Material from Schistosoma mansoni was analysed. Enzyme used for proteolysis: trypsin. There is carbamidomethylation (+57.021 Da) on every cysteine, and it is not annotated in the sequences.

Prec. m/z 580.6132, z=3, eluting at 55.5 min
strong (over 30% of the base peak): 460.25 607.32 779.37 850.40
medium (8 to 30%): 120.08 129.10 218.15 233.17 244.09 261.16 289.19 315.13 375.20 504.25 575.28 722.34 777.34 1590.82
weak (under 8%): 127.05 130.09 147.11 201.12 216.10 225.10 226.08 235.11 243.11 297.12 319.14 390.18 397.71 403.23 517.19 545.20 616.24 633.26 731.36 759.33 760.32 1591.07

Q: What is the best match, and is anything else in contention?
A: FINEASDLAGDFGNAAK (99%)

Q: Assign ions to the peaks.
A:
mz,ion
129.10,y1-18
130.09,y1-17
147.11,y1
201.12,y2-17
216.10,internal NE-28
218.15,y2
226.08,internal NE-18
233.17,a2
243.11,internal GNA
244.09,internal NE
261.16,b2
289.19,y3
297.12,internal NEA-18
315.13,internal NEA
319.14,internal FGN
375.20,b3
390.18,internal FGNA
403.23,y4
460.25,y5
504.25,b4
575.28,b5
607.32,y6
722.34,y7
759.33,b7-18
777.34,b7
779.37,y8
850.40,y9